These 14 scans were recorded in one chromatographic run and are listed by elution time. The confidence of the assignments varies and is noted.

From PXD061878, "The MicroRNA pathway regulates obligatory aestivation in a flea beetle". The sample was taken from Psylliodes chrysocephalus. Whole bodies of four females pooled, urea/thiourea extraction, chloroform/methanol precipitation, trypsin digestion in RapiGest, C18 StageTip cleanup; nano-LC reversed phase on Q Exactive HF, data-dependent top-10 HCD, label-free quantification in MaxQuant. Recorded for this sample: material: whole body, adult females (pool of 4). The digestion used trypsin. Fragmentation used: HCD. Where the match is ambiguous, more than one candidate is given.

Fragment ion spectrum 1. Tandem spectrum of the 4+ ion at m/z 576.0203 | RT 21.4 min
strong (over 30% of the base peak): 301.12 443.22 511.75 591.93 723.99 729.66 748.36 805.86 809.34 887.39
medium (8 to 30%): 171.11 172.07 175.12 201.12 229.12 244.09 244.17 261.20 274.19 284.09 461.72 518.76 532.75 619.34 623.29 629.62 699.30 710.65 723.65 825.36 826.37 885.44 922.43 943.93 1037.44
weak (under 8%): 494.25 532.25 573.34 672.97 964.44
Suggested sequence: IGNELYDSDRDHHETTLER isolated at M+1 0.98
Formula: C95H146N30O37
Peak assignments: 729.66 = y(18) 3+; 887.39 = y(14) 2+; 443.22 = y(7) 2+; 301.12 = GNE internal; 511.75 = y(8) 2+; 805.86 = y(13) 2+; 591.93 = y(14) 3+; 175.12 = y(1); 943.93 = y(15) 2+; 710.65 = y(17) 3+; 619.34 = y(5); 629.62 = y(15) 3+; 699.30 = b(12)-H2O 2+; 171.11 = b(2); 885.44 = y(7); 172.07 = GN internal; 244.09 = NE internal

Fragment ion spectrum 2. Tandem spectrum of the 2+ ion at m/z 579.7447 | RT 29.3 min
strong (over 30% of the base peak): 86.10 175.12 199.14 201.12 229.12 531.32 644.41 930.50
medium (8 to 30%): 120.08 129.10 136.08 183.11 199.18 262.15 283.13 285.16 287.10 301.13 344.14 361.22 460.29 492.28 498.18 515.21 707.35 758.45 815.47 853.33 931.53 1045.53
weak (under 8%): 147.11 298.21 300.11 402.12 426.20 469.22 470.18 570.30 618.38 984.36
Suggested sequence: C(pyrocam)RENFYMR 0.40
Peak assignments: 175.12 = y(1); 136.08 = Y immonium; 120.08 = F immonium; 853.33 = b(6); 300.11 = b(2); 469.22 = y(3); 984.36 = b(7)

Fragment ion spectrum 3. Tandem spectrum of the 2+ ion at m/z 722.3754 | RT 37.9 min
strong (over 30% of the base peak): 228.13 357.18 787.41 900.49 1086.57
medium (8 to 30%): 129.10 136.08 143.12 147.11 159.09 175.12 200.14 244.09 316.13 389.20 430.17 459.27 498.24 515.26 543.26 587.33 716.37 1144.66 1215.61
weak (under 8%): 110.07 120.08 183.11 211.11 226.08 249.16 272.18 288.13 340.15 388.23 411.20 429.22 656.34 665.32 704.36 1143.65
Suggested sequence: INEWIAEQANVR isolated at M+1 0.99
Formula: C63H99N19O20
Peak assignments: 787.41 = y(7); 900.49 = y(8); 357.18 = b(3); 228.13 = b(2); 1086.57 = y(9); 716.37 = y(6); 587.33 = y(5); 244.09 = NE internal; 1215.61 = y(10); 430.17 = NEW internal; 159.09 = W immonium; 543.26 = b(4); 200.14 = a(2); 175.12 = y(1); 459.27 = y(4); 316.13 = EW internal; 515.26 = a(4); 665.32 = y(11) 2+; 340.15 = b(3)-NH3; 388.23 = y(3); 211.11 = b(2)-NH3; 288.13 = EW-CO internal; 656.34 = b(5); 411.20 = EWI-H2O internal; 226.08 = NE-H2O internal; 429.22 = EWI internal

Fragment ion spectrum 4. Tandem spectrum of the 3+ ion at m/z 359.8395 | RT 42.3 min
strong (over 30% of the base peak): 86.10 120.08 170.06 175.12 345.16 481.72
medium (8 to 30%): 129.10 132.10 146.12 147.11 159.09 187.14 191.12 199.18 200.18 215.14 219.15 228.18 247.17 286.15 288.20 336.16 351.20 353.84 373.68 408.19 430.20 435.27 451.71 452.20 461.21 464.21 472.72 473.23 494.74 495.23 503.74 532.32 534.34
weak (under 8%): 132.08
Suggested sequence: unknown

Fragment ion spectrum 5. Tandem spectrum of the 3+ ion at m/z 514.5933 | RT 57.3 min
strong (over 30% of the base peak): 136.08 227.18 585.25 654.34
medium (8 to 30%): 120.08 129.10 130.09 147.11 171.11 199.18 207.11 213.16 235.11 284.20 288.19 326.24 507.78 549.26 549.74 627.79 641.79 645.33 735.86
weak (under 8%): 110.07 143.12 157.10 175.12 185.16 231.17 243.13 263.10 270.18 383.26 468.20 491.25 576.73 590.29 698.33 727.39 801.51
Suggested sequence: AYGQANQLLGDIIK with a calcium ion in place of two protons (+37.947 Da); the site is not settled 0.40; SFKNKTNEDM(ox)ALK 0.30
Peak assignments under the best match: 654.34 = y(12) 2+; 136.08 = Y immonium; 207.11 = a(2); 284.20 = LLG internal; 147.11 = y(1); 130.09 = y(1)-NH3; 129.10 = y(1)-H2O; 735.86 = y(13) 2+; 645.33 = y(12)-H2O 2+; 235.11 = b(2)

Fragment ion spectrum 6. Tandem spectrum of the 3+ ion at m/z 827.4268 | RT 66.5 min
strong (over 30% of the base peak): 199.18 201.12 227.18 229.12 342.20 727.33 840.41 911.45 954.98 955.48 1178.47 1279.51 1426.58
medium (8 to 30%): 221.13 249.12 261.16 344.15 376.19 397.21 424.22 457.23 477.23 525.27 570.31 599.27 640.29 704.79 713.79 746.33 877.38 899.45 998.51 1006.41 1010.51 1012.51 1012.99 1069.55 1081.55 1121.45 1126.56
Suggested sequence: LIDLDPTEGKDSLAVALSDTYNK isolated at M+2 0.99
Formula: C108H176N26O40
Peak assignments: 199.18 = a(2); 201.12 = SL internal; 911.45 = y(8); 229.12 = ID internal; 342.20 = b(3); 955.48 = y(18) 2+ M+1; 954.98 = y(18) 2+; 727.33 = y(6); 227.18 = b(2); 840.41 = y(7); 261.16 = y(2); 570.31 = b(5); 1010.51 = y(9); 1126.56 = y(21) 2+; 1081.55 = y(10); 525.27 = y(4); 640.29 = y(5); 344.15 = DLD internal; 457.23 = IDLD internal; 424.22 = y(3)

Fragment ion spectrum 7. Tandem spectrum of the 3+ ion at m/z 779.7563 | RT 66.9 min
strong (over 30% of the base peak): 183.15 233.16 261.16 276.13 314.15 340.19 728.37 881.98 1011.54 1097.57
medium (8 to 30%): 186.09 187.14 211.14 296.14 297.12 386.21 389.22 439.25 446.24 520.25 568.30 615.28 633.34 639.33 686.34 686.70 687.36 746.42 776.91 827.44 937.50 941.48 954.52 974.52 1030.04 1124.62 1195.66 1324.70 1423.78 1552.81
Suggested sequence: DKQTIAN(deam)LQLLGVNVINDGGPR isolated at M+1 0.55; DKQTIANLQ(deam)LLGVNVINDGGPR isolated at M+1 0.20; DKQ(deam)TIANLQLLGVNVINDGGPR isolated at M+1 0.10
Peak assignments under the best match: 728.37 = y(7); 1097.57 = y(11); 941.48 = y(9); 386.21 = y(4); 974.52 = y(19)-NH3 2+; 746.42 = b(14)-H2O 2+; 615.28 = y(6); 827.44 = y(8)

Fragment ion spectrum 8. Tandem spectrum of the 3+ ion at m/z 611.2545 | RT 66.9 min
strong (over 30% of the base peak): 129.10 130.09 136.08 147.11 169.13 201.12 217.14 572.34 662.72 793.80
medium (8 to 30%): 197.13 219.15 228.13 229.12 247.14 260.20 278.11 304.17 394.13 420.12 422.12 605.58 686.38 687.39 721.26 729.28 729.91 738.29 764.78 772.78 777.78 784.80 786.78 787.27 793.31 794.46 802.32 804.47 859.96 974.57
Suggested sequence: DLQYNDYC(cam)VDFTLK plus a calcium ion in place of two protons (+37.947 Da), site not determined 0.40
Peak assignments: 201.12 = a(2); 147.11 = y(1); 130.09 = y(1)-NH3; 129.10 = y(1)-H2O; 793.80 = y(12)-NH3 2+; 136.08 = Y immonium; 738.29 = y(11) 2+; 793.31 = y(12)-H2O 2+; 802.32 = y(12) 2+; 229.12 = b(2); 260.20 = y(2); 729.28 = y(11)-H2O 2+; 605.58 = parent-NH3 3+; 278.11 = YN internal

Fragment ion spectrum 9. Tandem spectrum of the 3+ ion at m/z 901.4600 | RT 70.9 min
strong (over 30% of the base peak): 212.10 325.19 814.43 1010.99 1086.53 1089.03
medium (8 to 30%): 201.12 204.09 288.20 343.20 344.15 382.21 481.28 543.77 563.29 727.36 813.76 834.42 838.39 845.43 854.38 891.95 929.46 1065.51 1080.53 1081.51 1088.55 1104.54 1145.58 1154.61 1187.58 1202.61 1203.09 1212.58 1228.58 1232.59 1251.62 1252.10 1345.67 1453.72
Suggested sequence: LSPNIGVYFILC(cam)HTPGSPGQPSFGR isolated at M+1 0.80; LSPN(deam)IGVYFILC(cam)HTPGSPGQPSFGR 0.05
Peak assignments under the best match: 1086.53 = y(11); 1089.03 = y(20) 2+; 1010.99 = y(18) 2+; 325.19 = PNI internal; 845.43 = y(8); 563.29 = y(5); 1187.58 = y(12); 834.42 = y(23) 3+; 1145.58 = y(21) 2+; 1080.53 = y(20)-NH3 2+; 382.21 = PNIG internal; 543.77 = y(11) 2+; 481.28 = PNIGV internal; 201.12 = b(2); 929.46 = y(17) 2+; 1202.61 = y(22) 2+

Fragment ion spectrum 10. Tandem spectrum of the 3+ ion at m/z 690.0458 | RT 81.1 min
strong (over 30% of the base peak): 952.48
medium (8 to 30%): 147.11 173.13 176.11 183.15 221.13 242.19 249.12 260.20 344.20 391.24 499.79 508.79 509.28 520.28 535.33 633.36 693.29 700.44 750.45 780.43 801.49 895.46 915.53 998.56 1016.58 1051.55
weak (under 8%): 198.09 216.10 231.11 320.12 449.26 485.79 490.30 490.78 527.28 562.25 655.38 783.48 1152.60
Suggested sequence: FTLKPITNTVGDFLEMLK isolated at M+1 0.99
Formula: C96H155N21O27S
Peak assignments: 952.48 = y(8); 221.13 = a(2); 249.12 = b(2); 499.79 = b(9)-H2O 2+; 1051.55 = y(9); 780.43 = y(6); 391.24 = y(3); 998.56 = b(9)-H2O; 1016.58 = b(9); 520.28 = y(4); 344.20 = b(3)-H2O; 508.79 = b(9) 2+; 915.53 = b(8); 801.49 = b(7); 895.46 = y(7); 633.36 = y(5); 147.11 = y(1); 700.44 = b(6); 260.20 = y(2); 242.19 = y(2)-H2O; 231.11 = b(2)-H2O; 198.09 = TN-H2O internal; 449.26 = b(8)-H2O 2+; 527.28 = PITNT internal; 320.12 = GDF internal; 216.10 = TN internal; 783.48 = b(7)-H2O; 1152.60 = y(10); 490.30 = b(4)

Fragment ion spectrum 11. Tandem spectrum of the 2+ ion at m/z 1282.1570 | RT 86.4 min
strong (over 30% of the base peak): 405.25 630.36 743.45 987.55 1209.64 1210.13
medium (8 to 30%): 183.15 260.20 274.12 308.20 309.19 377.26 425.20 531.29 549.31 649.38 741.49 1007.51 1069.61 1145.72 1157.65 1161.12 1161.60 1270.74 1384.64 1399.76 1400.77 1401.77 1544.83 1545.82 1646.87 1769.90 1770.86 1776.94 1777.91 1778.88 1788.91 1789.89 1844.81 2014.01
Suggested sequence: GSPPPIPFPNAVYFEGYVPSWLK isolated at M+1 0.90
Formula: C127H176N26O31
Peak assignments: 1209.64 = y(21) 2+; 405.25 = PPPI internal; 630.36 = y(5); 2014.01 = y(17); 1161.12 = y(20) 2+; 1769.90 = y(15); 549.31 = b(6); 260.20 = y(2); 308.20 = PPI internal; 531.29 = b(6)-H2O; 649.38 = PPPIPF internal; 1007.51 = y(17) 2+

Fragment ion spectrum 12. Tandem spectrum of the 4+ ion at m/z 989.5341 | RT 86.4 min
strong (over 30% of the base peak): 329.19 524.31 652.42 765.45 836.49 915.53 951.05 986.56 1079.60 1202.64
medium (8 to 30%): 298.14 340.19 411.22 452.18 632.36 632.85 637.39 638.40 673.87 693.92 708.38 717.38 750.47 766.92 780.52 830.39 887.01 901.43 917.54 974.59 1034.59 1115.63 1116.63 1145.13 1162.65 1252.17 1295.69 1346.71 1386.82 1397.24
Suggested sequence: APELLLQAPTQTTSVDMWAAGC(cam)ILGELLGHKPLLPGR isolated at M+1 0.98
Formula: C177H289N47O51S2
Peak assignments: 986.56 = y(19) 2+; 951.05 = y(18) 2+; 915.53 = y(17) 2+; 1079.60 = y(20) 2+; 836.49 = b(8); 652.42 = y(6); 1202.64 = y(22) 2+; 765.45 = b(7); 329.19 = y(3); 524.31 = b(5); 637.39 = b(6); 1145.13 = y(21) 2+; 974.59 = y(9); 1295.69 = y(24) 2+; 411.22 = b(4); 693.92 = y(13) 2+; 887.01 = y(16) 2+; 1386.82 = y(13); 1162.65 = b(11); 340.19 = PEL internal; 1252.17 = y(23) 2+; 298.14 = b(3); 1034.59 = b(10)

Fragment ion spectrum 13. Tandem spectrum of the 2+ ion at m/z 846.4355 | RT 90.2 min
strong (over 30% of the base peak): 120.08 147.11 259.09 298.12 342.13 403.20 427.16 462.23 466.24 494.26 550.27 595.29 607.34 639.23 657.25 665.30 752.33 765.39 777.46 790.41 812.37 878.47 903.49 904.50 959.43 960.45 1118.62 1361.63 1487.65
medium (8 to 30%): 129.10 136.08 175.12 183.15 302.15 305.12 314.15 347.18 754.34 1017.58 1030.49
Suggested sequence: QWEETLLTNIWEK isolated at M+2 0.80
Peak assignments: 904.50 = y(7) M+1; 790.41 = y(6); 298.12 = b(2)-NH3; 462.23 = y(3); 903.49 = y(7); 427.16 = b(3)-NH3; 657.25 = b(5)-NH3; 147.11 = y(1); 129.10 = y(1)-H2O

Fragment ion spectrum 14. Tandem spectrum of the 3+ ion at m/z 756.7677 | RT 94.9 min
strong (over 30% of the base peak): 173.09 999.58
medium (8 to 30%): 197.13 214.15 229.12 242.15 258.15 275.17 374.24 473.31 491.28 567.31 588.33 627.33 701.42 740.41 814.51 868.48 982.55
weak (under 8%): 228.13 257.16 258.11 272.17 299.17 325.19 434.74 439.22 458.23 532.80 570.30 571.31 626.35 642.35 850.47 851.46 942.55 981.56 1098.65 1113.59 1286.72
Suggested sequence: QIVDLEGLITSVGQLIDVVQK isolated at M+1 0.99
Formula: C101H175N25O33
Peak assignments: 999.58 = y(9); 868.48 = b(8); 701.42 = y(6); 374.24 = y(3); 588.33 = y(5); 814.51 = y(7); 275.17 = y(2); 258.15 = y(2)-NH3; 214.15 = a(2); 491.28 = y(9)-H2O 2+; 242.15 = b(2); 982.55 = y(9)-NH3; 473.31 = y(4); 229.12 = DL internal; 850.47 = b(8)-H2O; 257.16 = y(2)-H2O; 571.31 = y(5)-NH3; 851.46 = b(8)-NH3; 1286.72 = y(12); 439.22 = b(4)-NH3; 1098.65 = y(10); 981.56 = b(9); 299.17 = GQL internal; 228.13 = VQ internal